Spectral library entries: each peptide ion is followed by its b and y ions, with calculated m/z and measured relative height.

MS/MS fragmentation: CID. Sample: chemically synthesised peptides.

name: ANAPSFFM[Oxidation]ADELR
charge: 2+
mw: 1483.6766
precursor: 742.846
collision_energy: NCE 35
| m/e | rel. int. | ion |
| ---: | ---: | ---: |
| 257.124 | 21 | b3 |
| 288.203 | 28 | y2 |
| 354.177 | 3 | b4 |
| 417.246 | 28 | y3 |
| 441.209 | 5 | b5 |
| 449.210 | 2 | y7 2+ |
| 522.745 | 3 | y8 2+ |
| 532.273 | 28 | y4 |
| 566.261 | 5 | y9 2+ |
| 588.278 | 16 | b6 |
| 603.310 | 42 | y5 |
| 614.787 | 999 | y10 2+ |
| 650.306 | 408 | y11 2+ |
| 707.327 | 11 | y12 2+ |
| 735.346 | 8 | b7 |
| 750.345 | 39 | y6 |
| 882.381 | 12 | b8 |
| 897.413 | 126 | y7 |
| 953.419 | 9 | b9 |
| 1044.482 | 49 | y8 |
| 1068.446 | 16 | b10 |
| 1131.514 | 40 | y9 |
| 1197.488 | 11 | b11 |
| 1228.567 | 162 | y10 |
| 1299.604 | 13 | y11 |
| 1310.572 | 10 | b12 |
| 1413.647 | 1 | y12 |

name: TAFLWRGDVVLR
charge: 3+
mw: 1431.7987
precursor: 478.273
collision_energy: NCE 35
| m/e | rel. int. | ion |
| ---: | ---: | ---: |
| 173.092 | 593 | b2 |
| 175.119 | 11 | y1 |
| 194.139 | 2 | y3 2+ |
| 243.674 | 16 | y4 2+ |
| 288.203 | 33 | y2 |
| 301.187 | 1 | y5 2+ |
| 320.160 | 322 | b3 |
| 329.698 | 6 | y6 2+ |
| 387.271 | 91 | y3 |
| 388.216 | 150 | b6 2+ |
| 407.748 | 159 | y7 2+ |
| 416.727 | 19 | b7 2+ |
| 433.245 | 197 | b4 |
| 486.340 | 75 | y4 |
| 500.788 | 943 | y8 2+ |
| 523.775 | 60 | b9 2+ |
| 557.330 | 999 | y9 2+ |
| 573.309 | 23 | b10 2+ |
| 601.367 | 32 | y5 |
| 619.324 | 25 | b5 |
| 658.388 | 128 | y6 |
| 666.383 | 137 | y11 2+ |
| 775.425 | 34 | b6 |
| 814.489 | 1 | y7 |
| 832.446 | 1 | b7 |
| 947.473 | 7 | b8 |
| 1046.542 | 5 | b9 |

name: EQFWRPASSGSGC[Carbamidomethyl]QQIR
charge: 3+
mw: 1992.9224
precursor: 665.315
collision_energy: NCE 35
| m/e | rel. int. | ion |
| ---: | ---: | ---: |
| 258.108 | 56 | b2 |
| 288.203 | 113 | y2 |
| 352.679 | 60 | y5 2+ |
| 374.182 | 14 | b5 2+ |
| 381.190 | 120 | y6 2+ |
| 405.177 | 32 | b3 |
| 416.262 | 127 | y3 |
| 424.706 | 105 | y7 2+ |
| 453.217 | 166 | y8 2+ |
| 458.227 | 10 | b7 2+ |
| 496.733 | 162 | y9 2+ |
| 501.743 | 41 | b8 2+ |
| 540.249 | 105 | y10 2+ |
| 544.320 | 230 | y4 |
| 545.259 | 287 | b9 2+ |
| 591.256 | 76 | b4 |
| 617.286 | 112 | b11 2+ |
| 624.294 | 604 | y12 2+ |
| 702.344 | 999 | y13 2+ |
| 704.351 | 203 | y5 |
| 725.812 | 43 | b13 2+ |
| 747.357 | 71 | b5 |
| 761.372 | 322 | y6 |
| 789.841 | 39 | b14 2+ |
| 795.384 | 541 | y14 2+ |
| 848.404 | 145 | y7 |
| 868.918 | 984 | y15 2+ |
| 905.426 | 171 | y8 |
| 910.413 | 99 | b16 2+ |
| 915.447 | 29 | b7 |
| 932.947 | 43 | y16 2+ |
| 992.458 | 64 | y9 |
| 1002.479 | 18 | b8 |
| 1079.490 | 45 | y10 |
| 1089.511 | 9 | b9 |
| 1146.533 | 7 | b10 |
| 1150.527 | 11 | y11 |
| 1233.565 | 6 | b11 |
| 1247.580 | 7 | y12 |

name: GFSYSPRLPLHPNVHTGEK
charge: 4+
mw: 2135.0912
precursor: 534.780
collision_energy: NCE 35
| m/e | rel. int. | ion |
| ---: | ---: | ---: |
| 191.099 | 1 | y5 3+ |
| 205.097 | 52 | b2 |
| 224.122 | 1 | y6 3+ |
| 262.136 | 1 | y7 3+ |
| 276.155 | 1 | y2 |
| 286.145 | 1 | y5 2+ |
| 292.129 | 5 | b3 |
| 333.177 | 2 | y3 |
| 340.174 | 1 | y9 3+ |
| 377.868 | 1 | y10 3+ |
| 392.701 | 2 | y7 2+ |
| 398.193 | 1 | b7 2+ |
| 410.219 | 1 | y11 3+ |
| 419.224 | 1 | b11 3+ |
| 434.225 | 3 | y4 |
| 441.227 | 90 | y8 2+ |
| 447.914 | 2 | y12 3+ |
| 451.575 | 1 | b12 3+ |
| 455.193 | 2 | b4 |
| 503.261 | 4 | b9 2+ |
| 509.757 | 3 | y9 2+ |
| 532.299 | 1 | y14 3+ |
| 542.225 | 1 | b5 |
| 559.803 | 6 | b10 2+ |
| 561.309 | 43 | y15 3+ |
| 568.299 | 1 | b15 3+ |
| 571.283 | 4 | y5 |
| 614.825 | 4 | y11 2+ |
| 615.664 | 93 | y16 3+ |
| 628.333 | 4 | b11 2+ |
| 639.277 | 242 | b6 |
| 644.674 | 999 | y17 3+ |
| 664.003 | 11 | b18 3+ |
| 670.352 | 5 | y6 |
| 671.367 | 5 | y12 2+ |
| 693.697 | 4 | y18 3+ |
| 733.881 | 1 | b13 2+ |
| 749.418 | 1 | y13 2+ |
| 784.395 | 2 | y7 |
| 795.378 | 1 | b7 |
| 841.460 | 1 | y15 2+ |
| 881.448 | 4 | y8 |
| 902.468 | 1 | b16 2+ |
| 922.992 | 2 | y16 2+ |
| 966.508 | 1 | y17 2+ |
| 1118.599 | 1 | b10 |

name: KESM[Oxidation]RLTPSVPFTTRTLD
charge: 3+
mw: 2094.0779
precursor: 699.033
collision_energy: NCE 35
| m/e | rel. int. | ion |
| ---: | ---: | ---: |
| 247.129 | 7 | y2 |
| 252.642 | 1 | y4 2+ |
| 258.145 | 10 | b2 |
| 303.166 | 2 | y5 2+ |
| 324.660 | 5 | b5 2+ |
| 345.177 | 6 | b3 |
| 348.177 | 4 | y3 |
| 353.690 | 5 | y6 2+ |
| 381.202 | 10 | b6 2+ |
| 427.224 | 5 | y7 2+ |
| 431.726 | 56 | b7 2+ |
| 475.751 | 397 | y8 2+ |
| 480.253 | 8 | b8 2+ |
| 504.278 | 27 | y4 |
| 523.769 | 66 | b9 2+ |
| 525.285 | 43 | y9 2+ |
| 573.303 | 677 | b10 2+ |
| 605.325 | 88 | y5 |
| 617.327 | 81 | y11 2+ |
| 621.829 | 57 | b11 2+ |
| 648.313 | 39 | b5 |
| 667.851 | 27 | y12 2+ |
| 706.373 | 223 | y6 |
| 724.393 | 5 | y13 2+ |
| 745.887 | 21 | b13 2+ |
| 761.397 | 17 | b6 |
| 796.411 | 4 | b14 2+ |
| 802.444 | 5 | y14 2+ |
| 853.441 | 179 | y7 |
| 862.445 | 74 | b7 |
| 874.462 | 17 | b15 2+ |
| 875.961 | 33 | y15 2+ |
| 919.477 | 165 | y16 2+ |
| 924.985 | 25 | b16 2+ |
| 950.494 | 999 | y8 |
| 959.498 | 8 | b8 |
| 981.527 | 21 | b17 2+ |
| 983.999 | 398 | y17 2+ |
| 1046.530 | 25 | b9 |
| 1049.563 | 20 | y9 |
| 1136.595 | 13 | y10 |
| 1145.598 | 313 | b10 |
| 1233.647 | 49 | y11 |
| 1242.651 | 1 | b11 |
| 1334.695 | 3 | y12 |
| 1447.779 | 1 | y13 |

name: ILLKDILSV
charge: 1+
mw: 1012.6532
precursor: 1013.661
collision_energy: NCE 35
| m/e | rel. int. | ion |
| ---: | ---: | ---: |
| 318.202 | 1 | y3 |
| 340.259 | 29 | b3 |
| 431.286 | 1 | y4 |
| 468.354 | 34 | b4 |
| 546.313 | 1 | y5 |
| 583.381 | 288 | b5 |
| 674.408 | 100 | y6 |
| 696.465 | 501 | b6 |
| 787.492 | 93 | y7 |
| 809.549 | 999 | b7 |
| 896.582 | 607 | b8 |
| 900.576 | 6 | y8 |

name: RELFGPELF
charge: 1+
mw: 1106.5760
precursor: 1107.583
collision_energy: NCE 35
| m/e | rel. int. | ion |
| ---: | ---: | ---: |
| 399.235 | 21 | b3 |
| 408.213 | 2 | y3 |
| 505.266 | 21 | y4 |
| 546.303 | 69 | b4 |
| 562.287 | 19 | y5 |
| 603.325 | 86 | b5 |
| 700.378 | 87 | b6 |
| 709.356 | 25 | y6 |
| 822.440 | 26 | y7 |
| 829.420 | 999 | b7 |
| 942.504 | 330 | b8 |
| 951.482 | 8 | y8 |

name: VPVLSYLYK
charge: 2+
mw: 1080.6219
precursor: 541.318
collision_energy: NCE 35
| m/e | rel. int. | ion |
| ---: | ---: | ---: |
| 197.128 | 53 | b2 |
| 296.197 | 29 | b3 |
| 310.176 | 32 | y2 |
| 337.181 | 1 | y5 2+ |
| 409.281 | 29 | b4 |
| 423.260 | 7 | y3 |
| 443.258 | 22 | y7 2+ |
| 491.784 | 999 | y8 2+ |
| 496.313 | 6 | b5 |
| 586.324 | 16 | y4 |
| 659.376 | 2 | b6 |
| 673.356 | 127 | y5 |
| 772.460 | 11 | b7 |
| 786.440 | 165 | y6 |
| 885.508 | 214 | y7 |
| 935.524 | 12 | b8 |
| 982.561 | 71 | y8 |

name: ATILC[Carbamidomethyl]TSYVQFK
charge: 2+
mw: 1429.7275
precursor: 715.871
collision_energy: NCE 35
| m/e | rel. int. | ion |
| ---: | ---: | ---: |
| 286.176 | 93 | b3 |
| 294.181 | 111 | y2 |
| 386.205 | 8 | y6 2+ |
| 399.260 | 184 | b4 |
| 422.240 | 236 | y3 |
| 436.729 | 1 | y7 2+ |
| 516.745 | 57 | y8 2+ |
| 521.308 | 279 | y4 |
| 559.291 | 98 | b5 |
| 573.287 | 115 | y9 2+ |
| 629.829 | 308 | y10 2+ |
| 660.339 | 69 | b6 |
| 680.352 | 26 | y11 2+ |
| 684.372 | 243 | y5 |
| 747.371 | 37 | b7 |
| 771.404 | 388 | y6 |
| 872.451 | 616 | y7 |
| 910.434 | 81 | b8 |
| 1009.502 | 154 | b9 |
| 1032.482 | 999 | y8 |
| 1137.561 | 145 | b10 |
| 1145.566 | 413 | y9 |
| 1258.650 | 45 | y10 |
| 1284.629 | 96 | b11 |
| 1359.698 | 1 | y11 |

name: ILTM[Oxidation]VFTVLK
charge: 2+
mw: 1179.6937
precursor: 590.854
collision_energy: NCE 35
| m/e | rel. int. | ion |
| ---: | ---: | ---: |
| 227.175 | 151 | b2 |
| 260.197 | 65 | y2 |
| 328.223 | 46 | b3 |
| 353.729 | 2 | y6 2+ |
| 359.265 | 42 | y3 |
| 427.246 | 4 | y7 2+ |
| 460.313 | 181 | y4 |
| 475.258 | 48 | b4 |
| 477.770 | 999 | y8 2+ |
| 534.312 | 142 | y9 2+ |
| 574.327 | 120 | b5 |
| 607.381 | 182 | y5 |
| 706.450 | 133 | y6 |
| 721.395 | 90 | b6 |
| 822.443 | 25 | b7 |
| 853.485 | 153 | y7 |
| 921.511 | 65 | b8 |
| 954.533 | 901 | y8 |
| 1034.595 | 112 | b9 |
| 1067.617 | 56 | y9 |

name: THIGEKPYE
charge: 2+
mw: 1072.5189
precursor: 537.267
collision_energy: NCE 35
| m/e | rel. int. | ion |
| ---: | ---: | ---: |
| 205.113 | 1 | b4 2+ |
| 239.114 | 485 | b2 |
| 311.124 | 20 | y2 |
| 352.198 | 425 | b3 |
| 382.208 | 3 | b7 2+ |
| 408.177 | 124 | y3 |
| 409.219 | 31 | b4 |
| 418.213 | 1 | y7 2+ |
| 463.740 | 163 | b8 2+ |
| 486.743 | 199 | y8 2+ |
| 665.314 | 34 | y5 |
| 666.357 | 90 | b6 |
| 722.336 | 725 | y6 |
| 763.410 | 10 | b7 |
| 835.420 | 999 | y7 |
| 926.473 | 43 | b8 |
| 972.479 | 1 | y8 |

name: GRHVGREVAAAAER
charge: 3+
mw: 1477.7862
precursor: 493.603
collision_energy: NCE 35
| m/e | rel. int. | ion |
| ---: | ---: | ---: |
| 175.119 | 152 | y1 |
| 176.098 | 11 | b3 2+ |
| 214.130 | 72 | b2 |
| 225.632 | 8 | b4 2+ |
| 254.143 | 4 | b5 2+ |
| 259.140 | 5 | y5 2+ |
| 294.659 | 8 | y6 2+ |
| 304.162 | 11 | y2 |
| 332.194 | 161 | b6 2+ |
| 344.193 | 20 | y7 2+ |
| 351.189 | 31 | b3 |
| 375.199 | 73 | y3 |
| 396.715 | 156 | b7 2+ |
| 446.236 | 197 | y4 |
| 446.249 | 197 | b8 2+ |
| 450.257 | 81 | b4 |
| 481.768 | 190 | b9 2+ |
| 486.765 | 12 | y9 2+ |
| 507.279 | 25 | b5 |
| 515.275 | 138 | y10 2+ |
| 517.273 | 267 | y5 |
| 517.286 | 267 | b10 2+ |
| 552.805 | 151 | b11 2+ |
| 564.810 | 157 | y11 2+ |
| 588.310 | 688 | y6 |
| 588.323 | 688 | b12 2+ |
| 633.339 | 414 | y12 2+ |
| 652.845 | 999 | b13 2+ |
| 687.378 | 141 | y7 |
| 711.390 | 9 | y13 2+ |
| 792.422 | 3 | b7 |
| 816.421 | 113 | y8 |
| 891.491 | 5 | b8 |
| 962.528 | 8 | b9 |
| 972.522 | 1 | y9 |
| 1029.544 | 1 | y10 |
| 1033.565 | 1 | b10 |
| 1104.602 | 1 | b11 |
| 1175.639 | 1 | b12 |